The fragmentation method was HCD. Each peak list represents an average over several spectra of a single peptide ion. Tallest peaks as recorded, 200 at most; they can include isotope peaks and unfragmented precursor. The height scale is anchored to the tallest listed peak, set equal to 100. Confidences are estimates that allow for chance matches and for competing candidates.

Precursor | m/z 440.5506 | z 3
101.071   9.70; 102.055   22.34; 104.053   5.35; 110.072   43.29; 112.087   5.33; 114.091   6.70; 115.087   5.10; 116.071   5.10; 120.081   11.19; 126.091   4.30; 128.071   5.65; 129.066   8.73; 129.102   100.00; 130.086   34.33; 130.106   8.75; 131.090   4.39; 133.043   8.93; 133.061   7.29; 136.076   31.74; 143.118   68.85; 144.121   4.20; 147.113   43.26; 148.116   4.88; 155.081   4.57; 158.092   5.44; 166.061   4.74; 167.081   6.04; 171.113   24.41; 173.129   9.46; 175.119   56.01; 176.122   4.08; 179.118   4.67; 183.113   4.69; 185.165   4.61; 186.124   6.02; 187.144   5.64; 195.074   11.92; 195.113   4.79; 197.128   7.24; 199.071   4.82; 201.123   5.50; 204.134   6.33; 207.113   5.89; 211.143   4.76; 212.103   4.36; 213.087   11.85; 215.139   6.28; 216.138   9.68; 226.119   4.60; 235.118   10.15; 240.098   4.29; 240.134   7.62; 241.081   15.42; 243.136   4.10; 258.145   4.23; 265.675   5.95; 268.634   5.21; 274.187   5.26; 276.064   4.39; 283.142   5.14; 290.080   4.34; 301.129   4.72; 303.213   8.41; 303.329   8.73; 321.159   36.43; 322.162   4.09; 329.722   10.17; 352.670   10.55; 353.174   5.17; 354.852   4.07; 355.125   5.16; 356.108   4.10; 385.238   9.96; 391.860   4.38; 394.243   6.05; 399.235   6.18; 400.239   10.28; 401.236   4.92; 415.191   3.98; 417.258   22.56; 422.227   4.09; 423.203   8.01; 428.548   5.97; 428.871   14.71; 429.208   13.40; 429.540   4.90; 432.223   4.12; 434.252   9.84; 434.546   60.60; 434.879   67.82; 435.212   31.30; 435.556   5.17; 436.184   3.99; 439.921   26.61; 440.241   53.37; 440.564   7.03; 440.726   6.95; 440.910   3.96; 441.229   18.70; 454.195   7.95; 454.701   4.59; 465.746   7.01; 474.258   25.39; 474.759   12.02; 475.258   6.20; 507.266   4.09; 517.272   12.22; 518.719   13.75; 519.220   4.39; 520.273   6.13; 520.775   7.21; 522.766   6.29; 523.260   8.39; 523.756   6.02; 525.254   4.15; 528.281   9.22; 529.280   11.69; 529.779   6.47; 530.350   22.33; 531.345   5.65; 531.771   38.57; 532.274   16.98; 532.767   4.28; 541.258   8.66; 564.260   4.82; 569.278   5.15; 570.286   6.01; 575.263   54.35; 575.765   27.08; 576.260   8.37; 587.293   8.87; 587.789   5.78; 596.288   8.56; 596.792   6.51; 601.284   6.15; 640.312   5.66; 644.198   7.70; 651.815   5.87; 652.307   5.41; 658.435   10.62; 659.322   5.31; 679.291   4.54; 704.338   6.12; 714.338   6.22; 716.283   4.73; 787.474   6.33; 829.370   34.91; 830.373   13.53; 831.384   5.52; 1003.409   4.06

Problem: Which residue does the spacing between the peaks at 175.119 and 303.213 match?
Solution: The interval measures 128.094 and matches lysine (K), residue mass 128.095.

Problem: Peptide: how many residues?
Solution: Its length is 10 residues.

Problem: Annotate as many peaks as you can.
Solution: y1 +R at 175.119, y2 +K at 303.213, y3 +N at 417.258, y4 2+ +L at 265.675, y5 +K at 658.435, y5 2+ at 329.722, y6 +E at 787.474, y6 2+ at 394.243, y7 2+ +C(cam) at 474.258, y8 2+ +D at 531.771, y8 3+ at 354.852, y9 2+ +E at 596.288, y1-NH3 at 158.092, y6-H2O 2+ at 385.238, y7-NH3 2+ at 465.746, y8-H2O 2+ at 522.766, y8-NH3 2+ at 523.260, y9-H2O 2+ at 587.293, b2-H2O at 240.098, b2-NH3 at 241.081, b3-H2O at 355.125, b3-NH3 at 356.108, b5-H2O at 644.198, b9-H2O 2+ at 564.260, a1 at 101.071, parent-H2O 3+ at 434.546, parent-NH3 3+ at 434.879, E immonium at 102.055, R-NH3 immonium at 112.087, C(cam) immonium at 133.043, y1 iso1 at 176.122, parent-NH3 3+ iso1 at 435.212, y7 2+ iso1 at 474.759, y7 2+ iso2 at 475.258, y8-NH3 2+ iso1 at 523.756, y8 2+ iso1 at 532.274, y8 2+ iso2 at 532.767, y9-H2O 2+ iso1 at 587.789, y9 2+ iso1 at 596.792

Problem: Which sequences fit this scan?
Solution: QEDC(cam)EKLNKR
Chance of being right: 99%